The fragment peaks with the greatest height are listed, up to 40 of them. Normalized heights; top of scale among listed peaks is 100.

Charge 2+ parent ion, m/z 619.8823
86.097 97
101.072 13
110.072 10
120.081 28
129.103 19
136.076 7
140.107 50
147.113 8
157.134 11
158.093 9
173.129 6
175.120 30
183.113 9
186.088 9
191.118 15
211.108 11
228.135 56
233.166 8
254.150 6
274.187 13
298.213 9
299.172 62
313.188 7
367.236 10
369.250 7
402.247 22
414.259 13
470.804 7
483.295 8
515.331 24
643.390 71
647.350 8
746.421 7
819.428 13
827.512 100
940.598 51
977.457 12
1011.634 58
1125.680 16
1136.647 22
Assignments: 86.097 (imm L/I), 101.072 (imm Q), 158.093 (y1-NH3), 175.120 (y1), 186.088 (internal-NA), 211.108 (b2-NH3), 228.135 (b2), 274.187 (y2), 298.213 (internal-LK(+56.03)), 299.172 (b3), 313.188 (internal-K(+56.03)Q), 369.250 (internal-ALK(+56.03)), 402.247 (y3), 414.259 (y6 2+), 470.804 (y7 2+), 483.295 (b8 2+), 515.331 (y4), 643.390 (y5), 827.512 (y6), 940.598 (y7), 1011.634 (y8), 1125.680 (y9)
Top hit: INALK(+56.03)QLQVR, 0.90
Formula: C55H99N17O15 | Precursor mass error: -0.5 ppm | Cleavages seen: 9 of 9 | Protein: Nucleosome assembly protein 1-like 4 (NAP1L4, Q99733) | Residues: 67-76

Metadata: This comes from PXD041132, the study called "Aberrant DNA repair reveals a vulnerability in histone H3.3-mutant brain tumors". Organism of origin: Homo sapiens. Recorded for this sample: strain: U2OS; material: cells (histone gel bands from total extract). Digest: trypsin. MS/MS on Q Exactive HF, fragmentation by HCD.